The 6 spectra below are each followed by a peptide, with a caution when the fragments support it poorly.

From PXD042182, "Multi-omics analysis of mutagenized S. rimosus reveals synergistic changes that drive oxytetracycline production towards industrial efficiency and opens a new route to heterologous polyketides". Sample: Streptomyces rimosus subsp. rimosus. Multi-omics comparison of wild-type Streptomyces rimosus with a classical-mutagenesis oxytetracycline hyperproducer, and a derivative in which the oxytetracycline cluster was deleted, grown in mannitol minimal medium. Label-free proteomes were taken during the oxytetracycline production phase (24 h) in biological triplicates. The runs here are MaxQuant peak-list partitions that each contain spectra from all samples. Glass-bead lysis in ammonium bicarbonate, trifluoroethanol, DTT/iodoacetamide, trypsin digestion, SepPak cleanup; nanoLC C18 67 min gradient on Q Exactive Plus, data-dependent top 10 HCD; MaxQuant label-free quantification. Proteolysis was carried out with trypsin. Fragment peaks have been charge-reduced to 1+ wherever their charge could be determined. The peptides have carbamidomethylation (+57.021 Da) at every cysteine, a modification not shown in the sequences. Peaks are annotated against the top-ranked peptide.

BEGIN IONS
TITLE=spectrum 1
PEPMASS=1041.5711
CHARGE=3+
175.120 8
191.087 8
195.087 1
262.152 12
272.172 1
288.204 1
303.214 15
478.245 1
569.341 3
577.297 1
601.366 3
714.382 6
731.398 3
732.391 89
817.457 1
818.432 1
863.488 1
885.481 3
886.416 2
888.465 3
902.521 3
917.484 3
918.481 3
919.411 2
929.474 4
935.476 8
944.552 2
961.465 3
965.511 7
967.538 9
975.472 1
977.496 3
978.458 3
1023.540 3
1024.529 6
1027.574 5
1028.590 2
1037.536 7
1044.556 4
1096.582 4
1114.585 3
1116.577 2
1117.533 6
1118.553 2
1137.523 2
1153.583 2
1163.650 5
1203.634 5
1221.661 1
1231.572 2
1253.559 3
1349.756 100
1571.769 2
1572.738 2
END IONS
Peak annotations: none made
Possible sequences: no reliable match

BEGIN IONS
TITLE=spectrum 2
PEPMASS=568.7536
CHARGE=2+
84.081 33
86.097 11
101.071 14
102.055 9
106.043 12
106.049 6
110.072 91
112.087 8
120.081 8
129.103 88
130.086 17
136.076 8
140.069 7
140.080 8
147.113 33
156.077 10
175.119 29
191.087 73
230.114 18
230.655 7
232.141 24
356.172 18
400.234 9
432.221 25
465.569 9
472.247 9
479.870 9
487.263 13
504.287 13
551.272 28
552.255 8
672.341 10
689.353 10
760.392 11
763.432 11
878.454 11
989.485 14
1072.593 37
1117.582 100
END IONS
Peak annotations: none made
Possible sequences: unidentified

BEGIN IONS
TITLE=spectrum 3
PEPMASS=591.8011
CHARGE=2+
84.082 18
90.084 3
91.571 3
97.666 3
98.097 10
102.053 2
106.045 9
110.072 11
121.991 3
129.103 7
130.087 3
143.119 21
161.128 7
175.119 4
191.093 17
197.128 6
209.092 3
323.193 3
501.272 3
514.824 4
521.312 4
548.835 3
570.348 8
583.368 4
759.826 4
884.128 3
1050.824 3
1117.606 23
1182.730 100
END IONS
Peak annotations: none made
Possible sequences: unidentified

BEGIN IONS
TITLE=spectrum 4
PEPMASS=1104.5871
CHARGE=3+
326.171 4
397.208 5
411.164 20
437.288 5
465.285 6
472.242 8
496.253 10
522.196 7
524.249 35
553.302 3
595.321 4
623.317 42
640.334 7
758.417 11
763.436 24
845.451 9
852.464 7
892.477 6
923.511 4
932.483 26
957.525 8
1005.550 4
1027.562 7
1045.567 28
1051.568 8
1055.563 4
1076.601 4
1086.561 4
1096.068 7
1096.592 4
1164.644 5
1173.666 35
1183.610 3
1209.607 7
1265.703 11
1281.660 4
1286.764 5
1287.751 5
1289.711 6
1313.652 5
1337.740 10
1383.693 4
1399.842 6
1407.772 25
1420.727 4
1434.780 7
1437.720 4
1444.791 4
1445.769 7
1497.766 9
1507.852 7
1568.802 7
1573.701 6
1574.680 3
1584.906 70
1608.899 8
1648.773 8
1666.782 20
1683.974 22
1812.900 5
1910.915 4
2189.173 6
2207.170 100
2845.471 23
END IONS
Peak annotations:
1055.563 → y30^3
397.208 → b6^2
923.511 → b18^2
1289.711 → b25^2
472.242 → y4-H2O
Possible sequences:
- FRRAMMLLASAGGSTVPVIAHLVQADEDTVR (prob. 0.40)
- RFLYATGFSGHGFLQAPAVGELVRDLYLGR with an M+1 precursor (prob. 0.05)
The evidence is split between these peptides.

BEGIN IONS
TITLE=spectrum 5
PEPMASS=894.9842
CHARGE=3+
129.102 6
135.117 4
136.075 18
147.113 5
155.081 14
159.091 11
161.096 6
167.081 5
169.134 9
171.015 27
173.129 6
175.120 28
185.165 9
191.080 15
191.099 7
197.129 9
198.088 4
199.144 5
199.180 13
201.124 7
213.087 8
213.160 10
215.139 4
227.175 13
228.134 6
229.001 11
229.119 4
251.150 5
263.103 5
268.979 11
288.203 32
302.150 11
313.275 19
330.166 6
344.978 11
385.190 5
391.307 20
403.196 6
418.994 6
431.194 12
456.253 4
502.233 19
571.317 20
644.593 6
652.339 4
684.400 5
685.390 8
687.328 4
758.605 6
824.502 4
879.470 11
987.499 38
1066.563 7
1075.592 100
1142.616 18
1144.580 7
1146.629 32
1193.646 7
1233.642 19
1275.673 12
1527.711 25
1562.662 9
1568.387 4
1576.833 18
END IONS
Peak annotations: none made
Possible sequences: none found

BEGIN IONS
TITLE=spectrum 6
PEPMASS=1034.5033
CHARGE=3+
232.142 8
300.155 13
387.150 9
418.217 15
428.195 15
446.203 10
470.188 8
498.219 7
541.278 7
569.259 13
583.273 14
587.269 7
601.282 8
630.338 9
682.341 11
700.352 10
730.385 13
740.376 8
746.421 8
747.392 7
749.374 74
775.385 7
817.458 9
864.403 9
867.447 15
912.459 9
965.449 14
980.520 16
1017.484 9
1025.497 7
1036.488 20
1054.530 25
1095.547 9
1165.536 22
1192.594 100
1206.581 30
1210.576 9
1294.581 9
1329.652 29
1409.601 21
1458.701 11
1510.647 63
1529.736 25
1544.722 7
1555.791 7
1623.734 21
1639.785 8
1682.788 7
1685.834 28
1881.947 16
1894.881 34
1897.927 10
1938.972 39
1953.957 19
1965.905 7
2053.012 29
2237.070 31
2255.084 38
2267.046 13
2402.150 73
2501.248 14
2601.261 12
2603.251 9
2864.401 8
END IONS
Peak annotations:
232.142 → y2
1329.652 → b14
700.352 → y6-NH3
1938.972 → y18-H2O
749.374 → b16-H2O^2
1881.947 → b20-H2O
Possible sequences:
- MTAQATADGARAALGELVGDRAEEWDLAGR (prob. 0.60)